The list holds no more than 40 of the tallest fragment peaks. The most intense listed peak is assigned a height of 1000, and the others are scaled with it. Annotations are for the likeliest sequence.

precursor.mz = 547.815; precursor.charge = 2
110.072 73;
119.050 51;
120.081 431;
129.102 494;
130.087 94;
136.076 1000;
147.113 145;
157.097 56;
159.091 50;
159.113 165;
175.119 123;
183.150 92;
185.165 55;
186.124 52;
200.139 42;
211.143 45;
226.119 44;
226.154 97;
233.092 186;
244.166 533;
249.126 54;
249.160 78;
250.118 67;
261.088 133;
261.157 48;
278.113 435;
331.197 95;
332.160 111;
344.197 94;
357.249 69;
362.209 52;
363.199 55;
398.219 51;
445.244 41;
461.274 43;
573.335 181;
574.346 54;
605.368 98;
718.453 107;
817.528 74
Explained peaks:
- y1, 147.113
- y2, 244.166
- y3, 357.249
- y5, 605.368
- y6, 718.453
- b2, 278.113
- y1-H2O, 129.102
- y1-NH3, 130.087
- y2-H2O, 226.154
- b2-NH3, 261.088
- a2, 250.118
- internal LP-CO, 183.150
- internal LP, 211.143
- internal TF, 249.126
- internal LTF-H2O, 344.197
- internal LTF, 362.209
- internal VLTF, 461.274
- imm(F), 120.081
- imm(Y), 136.076
Proposed sequence: YNVLTFLPK
Probability: 0.50
Runners-up: YNVITFLPK, 0.50
Precursor neutral mass: 1093.615 Da

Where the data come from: Protease for the digest: trypsin. Which instrument? Q Exactive.